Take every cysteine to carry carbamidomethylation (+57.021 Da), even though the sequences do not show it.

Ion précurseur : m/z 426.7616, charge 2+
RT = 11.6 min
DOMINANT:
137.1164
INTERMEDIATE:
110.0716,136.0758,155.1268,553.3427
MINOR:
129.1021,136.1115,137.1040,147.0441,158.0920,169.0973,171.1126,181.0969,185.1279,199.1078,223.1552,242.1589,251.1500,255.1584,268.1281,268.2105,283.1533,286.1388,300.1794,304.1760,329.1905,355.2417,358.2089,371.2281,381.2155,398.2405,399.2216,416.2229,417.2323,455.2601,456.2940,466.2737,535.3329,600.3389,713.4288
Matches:
- YK[Label:13C(6)15N(2)]PTSLK[Label:13C(6)15N(2)]: 0.99
Monoisotopic mass: 851.5088 Da; Precursor mass error: -0.1 ppm; Backbone bonds with an ion: 5 of 6; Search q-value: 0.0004; Protein: Replication factor C subunit 1 (RFC1, P35251); Residues: 590-596; Measured neutral mass: 851.509 Da; Order taken from the database: Y1-K2
Ion assignments: 155.13 is y1, 268.21 is y2, 355.24 is y3, 456.29 is y4, 553.34 is y5, 300.18 is b2, 137.12 is y1-H2O, 535.33 is y5-H2O, 283.15 is b2-NH3, 268.13 is int. PTS-H2O, 286.14 is int. PTS, 399.22 is int. PTSL, 136.08 is immonium Y

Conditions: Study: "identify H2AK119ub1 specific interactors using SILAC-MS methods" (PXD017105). The sample under study is from Homo sapiens. The protease used was trypsin. Instrument: Q Exactive (fragmentation by HCD).